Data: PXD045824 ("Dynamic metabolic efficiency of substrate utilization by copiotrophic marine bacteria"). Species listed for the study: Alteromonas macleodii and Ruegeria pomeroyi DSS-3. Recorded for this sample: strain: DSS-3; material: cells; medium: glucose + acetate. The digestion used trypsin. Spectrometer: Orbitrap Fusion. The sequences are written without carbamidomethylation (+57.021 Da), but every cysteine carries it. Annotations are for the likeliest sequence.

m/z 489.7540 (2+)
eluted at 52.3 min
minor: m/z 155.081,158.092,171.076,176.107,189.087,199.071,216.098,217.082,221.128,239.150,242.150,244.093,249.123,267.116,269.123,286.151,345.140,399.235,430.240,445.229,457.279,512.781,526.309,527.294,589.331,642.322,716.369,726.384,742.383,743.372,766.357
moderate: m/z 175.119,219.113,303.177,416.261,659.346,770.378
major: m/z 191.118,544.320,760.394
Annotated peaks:
mz,ion
175.119,y1
303.177,y2
416.261,y3
544.320,y4
659.346,y5
760.394,y6
219.113,b2
158.092,y1-NH3
286.151,y2-NH3
399.235,y3-NH3
526.309,y4-H2O
527.294,y4-NH3
642.322,y5-NH3
742.383,y6-H2O
743.372,y6-NH3
445.229,y7-H2O++
191.118,a2
189.087,int TD-CO
199.071,int TD-H2O
216.098,int DQ-CO
217.082,int TD
221.128,int FT-CO
242.150,int QI
244.093,int DQ
249.123,int FT
345.140,int TDQ
Top candidate: AFTDQIQR (very strong)
Modified residues: none
Calculated monoisotopic mass: 977.4930 Da
Measured neutral mass: 977.493 Da